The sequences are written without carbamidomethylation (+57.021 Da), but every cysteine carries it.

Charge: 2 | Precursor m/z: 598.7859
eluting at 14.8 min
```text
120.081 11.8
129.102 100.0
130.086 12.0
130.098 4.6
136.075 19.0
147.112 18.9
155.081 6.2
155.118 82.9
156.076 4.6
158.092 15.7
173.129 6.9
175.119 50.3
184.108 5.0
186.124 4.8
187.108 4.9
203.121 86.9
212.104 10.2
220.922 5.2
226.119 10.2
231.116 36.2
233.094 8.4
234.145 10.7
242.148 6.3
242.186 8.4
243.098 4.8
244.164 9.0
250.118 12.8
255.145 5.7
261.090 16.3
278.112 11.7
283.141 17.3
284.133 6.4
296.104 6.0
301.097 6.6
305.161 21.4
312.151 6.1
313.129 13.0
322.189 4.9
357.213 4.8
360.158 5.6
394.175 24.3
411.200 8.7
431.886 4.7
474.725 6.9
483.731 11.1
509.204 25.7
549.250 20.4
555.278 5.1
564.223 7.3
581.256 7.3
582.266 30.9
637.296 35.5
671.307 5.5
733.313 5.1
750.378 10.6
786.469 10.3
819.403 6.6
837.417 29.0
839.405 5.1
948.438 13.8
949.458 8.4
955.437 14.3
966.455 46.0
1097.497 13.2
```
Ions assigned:
y1-H2O 129.102
a2 203.121
y8 966.455
b2 231.116
y5 637.296
y7 837.417
y4 509.204
y3 394.175
y9++ 549.250
y1 147.112
y8-H2O 948.438
y9 1097.497
y1-NH3 130.086
y8++ 483.731
y2 234.145
y6 750.378
y8-H2O++ 474.725
y7-H2O 819.403
b3 360.158
int LKD 357.213
Assignment: VMESLKDCSK
Certainty: very high, 99%
Cleavages seen: 9 of 9

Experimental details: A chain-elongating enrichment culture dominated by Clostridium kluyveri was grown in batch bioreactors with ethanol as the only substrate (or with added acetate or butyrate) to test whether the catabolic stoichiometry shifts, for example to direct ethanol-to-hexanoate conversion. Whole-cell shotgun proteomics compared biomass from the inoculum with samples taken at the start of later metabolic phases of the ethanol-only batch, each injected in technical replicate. The sample: organism: Clostridium kluyveri-dominated enrichment culture; material: cell pellet; medium: mineral medium. Peptides were produced with trypsin as the protease. The fragmentation method was HCD, and the measurements were made on Q Exactive.